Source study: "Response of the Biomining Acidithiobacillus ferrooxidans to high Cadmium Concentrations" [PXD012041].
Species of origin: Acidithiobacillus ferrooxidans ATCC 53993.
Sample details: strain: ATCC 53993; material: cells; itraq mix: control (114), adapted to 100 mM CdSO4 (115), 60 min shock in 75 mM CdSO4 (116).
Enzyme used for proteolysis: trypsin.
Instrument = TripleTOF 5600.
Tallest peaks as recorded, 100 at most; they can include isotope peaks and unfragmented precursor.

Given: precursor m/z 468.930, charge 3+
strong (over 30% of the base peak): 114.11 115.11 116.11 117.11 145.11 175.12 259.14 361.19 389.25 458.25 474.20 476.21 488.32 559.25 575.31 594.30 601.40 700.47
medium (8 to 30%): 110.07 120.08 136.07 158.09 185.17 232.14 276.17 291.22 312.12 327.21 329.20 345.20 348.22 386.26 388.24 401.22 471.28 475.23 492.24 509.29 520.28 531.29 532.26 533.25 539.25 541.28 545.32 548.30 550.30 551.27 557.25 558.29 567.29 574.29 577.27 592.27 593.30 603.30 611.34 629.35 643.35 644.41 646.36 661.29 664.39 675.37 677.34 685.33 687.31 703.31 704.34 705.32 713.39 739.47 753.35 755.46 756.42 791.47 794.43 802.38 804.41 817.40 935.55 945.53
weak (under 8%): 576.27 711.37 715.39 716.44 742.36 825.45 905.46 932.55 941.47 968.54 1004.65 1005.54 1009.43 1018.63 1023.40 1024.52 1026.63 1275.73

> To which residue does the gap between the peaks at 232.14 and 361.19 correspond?
Gap: 129.05 | Match: glutamate (E) | Residue mass: 129.04

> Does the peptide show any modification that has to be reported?
Yes. Mods: an iTRAQ 4-plex tag on the N-terminus.

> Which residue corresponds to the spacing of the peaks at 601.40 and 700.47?
Measured gap 99.07 versus residue mass 99.07: a match to valine (V).

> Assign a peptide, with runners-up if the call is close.
(+144.10)-SEDTQVLVLTR
Conf.: 99%

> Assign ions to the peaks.
114.11 reporter, 115.11 reporter, 116.11 reporter, 117.11 reporter, 145.11 tag ion, 175.12 y1, 232.14 b1, 259.14 y2-17, 276.17 y2, 361.19 b2, 389.25 y3, 476.21 b3, 488.32 y4, 559.25 b4-18, 601.40 y5, 687.31 b5-18, 700.47 y6, 705.32 b5

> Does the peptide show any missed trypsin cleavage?
It has none.

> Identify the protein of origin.
Cyclic nucleotide-binding domain-containing protein (DN052_14160, A0A2W1KL71), residues 105 to 115.

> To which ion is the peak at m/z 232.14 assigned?
The annotation at m/z 232.14 is b1, which stands for the first residue (S), charge 1+.